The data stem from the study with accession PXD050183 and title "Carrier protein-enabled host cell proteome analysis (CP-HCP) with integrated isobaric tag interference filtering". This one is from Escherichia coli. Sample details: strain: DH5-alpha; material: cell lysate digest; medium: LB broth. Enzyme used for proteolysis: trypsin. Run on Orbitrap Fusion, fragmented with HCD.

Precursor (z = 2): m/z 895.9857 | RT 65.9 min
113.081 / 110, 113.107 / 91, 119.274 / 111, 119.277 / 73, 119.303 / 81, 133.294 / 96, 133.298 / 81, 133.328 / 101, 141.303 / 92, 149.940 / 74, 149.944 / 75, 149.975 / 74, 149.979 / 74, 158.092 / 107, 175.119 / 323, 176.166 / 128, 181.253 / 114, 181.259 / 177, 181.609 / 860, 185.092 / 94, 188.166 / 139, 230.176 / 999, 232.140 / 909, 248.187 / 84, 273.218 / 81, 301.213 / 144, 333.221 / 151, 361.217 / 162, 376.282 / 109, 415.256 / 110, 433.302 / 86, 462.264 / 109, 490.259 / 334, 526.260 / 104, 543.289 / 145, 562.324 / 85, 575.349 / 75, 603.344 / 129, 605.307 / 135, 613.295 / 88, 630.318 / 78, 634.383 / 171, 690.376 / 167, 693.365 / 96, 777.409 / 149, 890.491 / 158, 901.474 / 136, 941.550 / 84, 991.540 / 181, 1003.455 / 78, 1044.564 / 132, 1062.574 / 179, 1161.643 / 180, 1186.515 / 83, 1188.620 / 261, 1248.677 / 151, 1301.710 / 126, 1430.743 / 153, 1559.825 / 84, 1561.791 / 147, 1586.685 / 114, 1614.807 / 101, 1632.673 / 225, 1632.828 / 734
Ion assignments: 158.09 -> y(1)-NH3, 175.12 -> y(1), 185.09 -> SP internal, 232.14 -> y(2), 333.22 -> a(1), 361.22 -> b(1), 462.26 -> a(2), 490.26 -> b(2), 526.26 -> y(5)-NH3, 543.29 -> y(5), 575.35 -> a(3), 603.34 -> b(3), 613.30 -> y(6)-NH3, 630.32 -> y(6), 690.38 -> b(4), 777.41 -> b(5), 890.49 -> b(6), 901.47 -> y(9), 991.54 -> b(7), 1044.56 -> b(8)-H2O, 1062.57 -> b(8), 1161.64 -> b(9), 1188.62 -> y(12), 1248.68 -> b(10), 1301.71 -> y(13), 1430.74 -> y(14), 1559.83 -> b(13)
Proposed peptides:
  (+229.16)-MELSSLTAVSPVDGR: 99%
Calculated mass: 1789.9447 Da; Explained intensity: 44%; Backbone bonds with an ion: 12 of 14; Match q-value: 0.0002; From protein: Adenylosuccinate lyase (purB, P0AB89); Protein's organism: Escherichia coli